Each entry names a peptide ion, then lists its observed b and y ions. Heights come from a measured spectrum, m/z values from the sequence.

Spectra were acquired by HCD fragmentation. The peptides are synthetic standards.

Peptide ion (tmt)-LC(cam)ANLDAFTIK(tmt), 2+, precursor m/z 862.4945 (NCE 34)
(343.254 59) [b1]
(376.276 100) [y1]
(489.360 32) [y2]
(503.285 35) [b2]
(574.322 21) [b3]
(590.407 37) [y3]
(688.365 31) [b4]
(737.476 20) [y4]
(801.449 19) [b5]
(808.513 63) [y5]
(916.476 68) [b6]
(923.540 21) [y6]
(987.513 21) [b7]
(1036.624 9) [y7]
(1134.582 15) [b8]
(1150.667 9) [y8]
(1221.704 7) [y9]
(1235.629 10) [b9]
(1348.713 5) [b10]
(1381.735 12) [y10]

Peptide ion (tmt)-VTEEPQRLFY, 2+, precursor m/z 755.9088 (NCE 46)
(182.081 7) [y1]
(329.150 10) [y2]
(329.239 64) [b1]
(430.286 42) [b2]
(535.296 7) [b7^2+]
(559.329 90) [b3]
(598.335 9) [y4]
(688.371 100) [b4]
(726.393 3) [y5]
(785.424 6) [b5]
(823.446 34) [y6]
(913.483 7) [b6]
(952.489 6) [y7]
(1081.531 2) [y8]
(1182.579 4) [y9]

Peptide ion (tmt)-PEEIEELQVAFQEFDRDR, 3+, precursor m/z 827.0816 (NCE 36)
(175.119 19) [y1]
(223.627 19) [y3^2+]
(290.146 2) [y2]
(354.675 3) [y5^2+]
(446.247 3) [y3]
(456.266 3) [b2]
(556.760 1) [y8^2+]
(585.308 6) [b3]
(592.278 1) [y9^2+]
(641.812 1) [y10^2+]
(698.392 8) [b4]
(705.842 1) [y11^2+]
(708.342 1) [y5]
(762.384 4) [y12^2+]
(827.435 100) [b5]
(947.968 3) [y15^2+]
(956.477 23) [b6]
(1012.490 2) [y16^2+]
(1069.562 10) [b7]
(1112.512 2) [y8]
(1153.063 15) [b17^2+]
(1183.549 1) [y9]
(1197.620 7) [b8]
(1296.688 3) [b9]
(1367.726 2) [b10]

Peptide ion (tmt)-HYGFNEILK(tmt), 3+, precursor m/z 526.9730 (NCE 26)
(245.184 3) [y2^2+]
(294.161 3) [b3^2+]
(301.726 2) [y3^2+]
(367.229 4) [b1]
(367.695 4) [b4^2+]
(376.276 36) [y1]
(424.716 25) [b5^2+]
(489.238 100) [b6^2+]
(489.360 88) [y2]
(530.292 3) [b2]
(545.780 20) [b7^2+]
(587.314 6) [b3]
(602.322 2) [b8^2+]
(602.444 22) [y3]
(731.486 7) [y4]
(734.382 9) [b4]
(845.529 3) [y5]
(848.425 4) [b5]
(977.468 13) [b6]
(1090.552 2) [b7]

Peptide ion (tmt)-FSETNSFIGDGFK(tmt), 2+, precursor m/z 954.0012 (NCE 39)
(376.276 47) [y1]
(377.239 37) [b1]
(464.271 20) [b2]
(523.344 9) [y2]
(580.366 100) [y3]
(593.313 30) [b3]
(694.361 12) [b4]
(695.393 9) [y4]
(752.414 32) [y5]
(808.404 17) [b5]
(865.498 12) [y6]
(895.436 21) [b6]
(1012.567 6) [y7]
(1042.504 17) [b7]
(1099.599 5) [y8]
(1155.588 9) [b8]
(1212.610 3) [b9]
(1213.641 5) [y9]
(1314.689 4) [y10]
(1327.637 15) [b10]
(1384.658 2) [b11]
(1530.764 2) [y12]
(1531.727 3) [b12]